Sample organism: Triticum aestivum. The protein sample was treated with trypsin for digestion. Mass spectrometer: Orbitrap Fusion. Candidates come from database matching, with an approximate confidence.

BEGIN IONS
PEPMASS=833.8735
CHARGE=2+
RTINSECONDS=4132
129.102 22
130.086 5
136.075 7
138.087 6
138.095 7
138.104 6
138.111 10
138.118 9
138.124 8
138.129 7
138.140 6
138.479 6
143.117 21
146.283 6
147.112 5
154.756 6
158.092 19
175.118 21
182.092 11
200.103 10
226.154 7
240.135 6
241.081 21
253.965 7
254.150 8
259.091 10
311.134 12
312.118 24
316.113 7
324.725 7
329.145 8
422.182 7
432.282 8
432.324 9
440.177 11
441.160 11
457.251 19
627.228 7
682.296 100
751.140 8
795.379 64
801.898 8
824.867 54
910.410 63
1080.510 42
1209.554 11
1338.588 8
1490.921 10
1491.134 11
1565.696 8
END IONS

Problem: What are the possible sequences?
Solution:
1. QAEEEGIDLPYSC(cam)R | 99%

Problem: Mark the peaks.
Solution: 682.30 [y5], 795.38 [y6], 910.41 [y7], 824.87 [prec-H2O 2+], 1080.51 [y9], 312.12 [b3-NH3], 241.08 [int(EE-H2O)], 175.12 [y1], 158.09 [y1-NH3], 311.13 [b3-H2O], 441.16 [b4-NH3], 182.09 [b2-H2O], 1209.55 [y10], 440.18 [b4-H2O], 200.10 [b2], 259.09 [int(EE)], 329.15 [b3], 1338.59 [y11], 316.11 [int(EEG)], 136.08 [Imm-Y], 627.23 [b6-NH3], 422.18 [y3]

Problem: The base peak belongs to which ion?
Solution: At m/z 682.296 the ion is y5, which denotes the last 5 residues (PYSCR), charge 1+.

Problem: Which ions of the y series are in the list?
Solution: y1, y3, y5, y6, y7, y9, y10 and y11.